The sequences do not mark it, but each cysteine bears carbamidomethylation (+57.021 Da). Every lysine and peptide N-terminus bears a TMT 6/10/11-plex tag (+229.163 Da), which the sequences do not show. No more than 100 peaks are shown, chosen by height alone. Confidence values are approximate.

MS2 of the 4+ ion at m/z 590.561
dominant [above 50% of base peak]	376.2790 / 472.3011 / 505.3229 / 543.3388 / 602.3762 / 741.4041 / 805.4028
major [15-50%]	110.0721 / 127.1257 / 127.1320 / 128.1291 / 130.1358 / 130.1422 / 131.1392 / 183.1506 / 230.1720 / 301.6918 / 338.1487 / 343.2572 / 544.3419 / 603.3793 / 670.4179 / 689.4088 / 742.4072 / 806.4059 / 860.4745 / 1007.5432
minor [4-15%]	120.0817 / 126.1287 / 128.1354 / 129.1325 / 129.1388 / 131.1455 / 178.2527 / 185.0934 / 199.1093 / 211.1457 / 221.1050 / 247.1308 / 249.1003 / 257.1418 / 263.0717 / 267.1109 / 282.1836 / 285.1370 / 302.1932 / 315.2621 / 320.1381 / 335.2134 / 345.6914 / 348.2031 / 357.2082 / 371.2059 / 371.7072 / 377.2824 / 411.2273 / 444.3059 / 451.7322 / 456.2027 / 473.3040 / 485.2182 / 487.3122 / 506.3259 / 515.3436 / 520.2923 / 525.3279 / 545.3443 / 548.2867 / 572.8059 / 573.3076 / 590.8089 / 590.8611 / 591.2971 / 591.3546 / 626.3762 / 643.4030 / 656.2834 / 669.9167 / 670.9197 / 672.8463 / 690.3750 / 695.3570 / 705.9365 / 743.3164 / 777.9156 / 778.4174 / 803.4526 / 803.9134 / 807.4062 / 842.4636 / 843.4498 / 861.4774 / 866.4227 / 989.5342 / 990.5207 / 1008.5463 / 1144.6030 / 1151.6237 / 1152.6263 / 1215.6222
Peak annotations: [(376.2790, "y1"), (505.3229, "y2"), (602.3762, "y3"), (301.6918, "y3++"), (689.4088, "y4"), (803.4526, "y5"), (860.4745, "y6"), (1007.5432, "y7"), (1144.6030, "y8"), (572.8059, "y8++"), (672.8463, "y10++"), (777.9156, "y12++"), (343.2572, "b1"), (472.3011, "b2"), (543.3388, "b3"), (690.3750, "b4"), (805.4028, "b5"), (1215.6222, "b9"), (487.3122, "y2-H2O"), (842.4636, "y6-H2O"), (843.4498, "y6-NH3"), (989.5342, "y7-H2O"), (990.5207, "y7-NH3"), (525.3279, "b3-H2O"), (626.3762, "b4-CH4SO"), (741.4041, "b5-CH4SO"), (1151.6237, "b9-CH4SO"), (315.2621, "a1"), (444.3059, "a2"), (515.3436, "a3"), (183.1506, "int PI-CO"), (185.0934, "int SP"), (211.1457, "int PI"), (249.1003, "int EH-H2O"), (257.1418, "int HF-CO"), (263.0717, "int M(+15.99)D"), (267.1109, "int EH"), (282.1836, "int PIA"), (285.1370, "int HF"), (320.1381, "int AEH-H2O"), (338.1487, "int AEH"), (411.2273, "int PIAE"), (456.2027, "int HFGN"), (485.2182, "int AEHF"), (548.2867, "int PIAEH"), (695.3570, "int PIAEHF"), (110.0721, "imm H"), (120.0817, "imm F"), (230.1720, "tag ion"), (126.1287, "tag reporter"), (127.1257, "tag reporter"), (127.1320, "tag reporter"), (128.1291, "tag reporter"), (128.1354, "tag reporter"), (129.1325, "tag reporter"), (129.1388, "tag reporter"), (130.1358, "tag reporter"), (130.1422, "tag reporter"), (131.1392, "tag reporter"), (131.1455, "tag reporter"), (302.1932, "y3++ isotope"), (377.2824, "y1 isotope"), (473.3040, "b2 isotope"), (506.3259, "y2 isotope"), (544.3419, "b3 isotope"), (545.3443, "b3 2nd isotope"), (573.3076, "y8++ isotope"), (603.3793, "y3 isotope"), (742.4072, "b5-CH4SO isotope"), (778.4174, "y12++ isotope"), (806.4059, "b5 isotope"), (807.4062, "b5 2nd isotope"), (861.4774, "y6 isotope"), (1008.5463, "y7 isotope"), (1152.6263, "b9-CH4SO isotope")]
Proposed sequence: LEAM(+15.99)DPIAEHFGNSPEK
Confidence: high, 99%
Next best: none found
PTMs: oxidation on M4 | Chemical formula: C98[13C]8H165N23[15N]2O33S | Calculated mass: 2358.1931 Da | Intensity explained: 88% | Backbone bonds with an ion: 14 of 16 | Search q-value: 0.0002 | From protein: DUF3786 domain-containing protein (Dhaf_2562, B8FV80) | Residues: 105-121 | Observed mass: 2358.215 Da | Order not shown by the fragments: P6-I7, A8-E9

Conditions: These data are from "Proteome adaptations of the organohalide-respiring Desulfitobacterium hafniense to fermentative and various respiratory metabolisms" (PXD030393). The sample was sourced from Desulfitobacterium hafniense DCB-2. The sample: strain: DCB-2; material: cells; extract: OFF-Gel peptide fraction; fraction: 02. Proteins were cut into peptides with trypsin. Spectra were acquired by HCD fragmentation; the instrument was Orbitrap Fusion Lumos.